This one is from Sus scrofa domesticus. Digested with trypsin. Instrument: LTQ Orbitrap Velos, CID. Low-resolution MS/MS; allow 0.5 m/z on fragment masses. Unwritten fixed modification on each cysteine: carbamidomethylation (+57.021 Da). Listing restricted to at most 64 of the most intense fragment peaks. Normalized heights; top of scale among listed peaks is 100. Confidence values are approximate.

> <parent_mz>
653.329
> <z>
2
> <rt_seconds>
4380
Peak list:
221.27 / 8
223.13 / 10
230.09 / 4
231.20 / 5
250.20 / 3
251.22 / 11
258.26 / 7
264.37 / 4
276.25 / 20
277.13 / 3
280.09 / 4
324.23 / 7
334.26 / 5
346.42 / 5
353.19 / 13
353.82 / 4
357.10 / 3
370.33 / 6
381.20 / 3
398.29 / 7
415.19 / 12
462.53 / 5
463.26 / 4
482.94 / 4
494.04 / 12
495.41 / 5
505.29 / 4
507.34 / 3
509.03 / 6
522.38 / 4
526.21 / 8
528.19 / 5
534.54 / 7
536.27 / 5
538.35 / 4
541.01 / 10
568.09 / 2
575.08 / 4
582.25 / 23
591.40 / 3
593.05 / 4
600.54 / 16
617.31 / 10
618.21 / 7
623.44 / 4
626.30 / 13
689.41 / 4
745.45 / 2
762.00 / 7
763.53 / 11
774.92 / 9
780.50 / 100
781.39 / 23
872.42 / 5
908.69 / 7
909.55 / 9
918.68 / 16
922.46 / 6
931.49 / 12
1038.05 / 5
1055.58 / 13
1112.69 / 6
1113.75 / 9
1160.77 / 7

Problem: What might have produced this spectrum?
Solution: SYFQPFFLEK, probability 99%

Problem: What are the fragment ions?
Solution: 276.25 y2, 536.27 y4, 780.50 y6, 908.69 y7, 1055.58 y8, 251.22 b2, 398.29 b3, 526.21 b4, 623.44 b5, 258.26 y2-H2O, 763.53 y6-NH3, 223.13 a2, 370.33 a3, 781.39 y6 13C

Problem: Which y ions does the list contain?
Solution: y2, y4, y6, y7 and y8.